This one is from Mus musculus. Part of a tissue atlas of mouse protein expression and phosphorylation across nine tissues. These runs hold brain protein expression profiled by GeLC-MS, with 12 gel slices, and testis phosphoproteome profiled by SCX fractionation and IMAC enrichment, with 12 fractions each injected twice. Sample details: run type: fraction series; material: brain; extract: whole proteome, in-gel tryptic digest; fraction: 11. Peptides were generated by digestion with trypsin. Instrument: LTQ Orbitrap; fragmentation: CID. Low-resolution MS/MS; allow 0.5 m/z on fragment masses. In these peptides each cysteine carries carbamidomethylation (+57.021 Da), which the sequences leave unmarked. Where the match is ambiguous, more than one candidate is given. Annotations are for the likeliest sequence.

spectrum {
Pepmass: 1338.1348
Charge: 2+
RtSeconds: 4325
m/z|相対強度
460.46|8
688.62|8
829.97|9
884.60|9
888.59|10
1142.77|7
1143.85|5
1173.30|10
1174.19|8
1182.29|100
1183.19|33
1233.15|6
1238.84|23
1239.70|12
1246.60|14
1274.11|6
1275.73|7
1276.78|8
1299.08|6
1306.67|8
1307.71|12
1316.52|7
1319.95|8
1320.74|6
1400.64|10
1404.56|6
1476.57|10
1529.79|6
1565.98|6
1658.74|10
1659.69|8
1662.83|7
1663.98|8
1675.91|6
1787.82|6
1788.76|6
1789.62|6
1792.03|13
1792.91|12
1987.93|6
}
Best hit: unidentified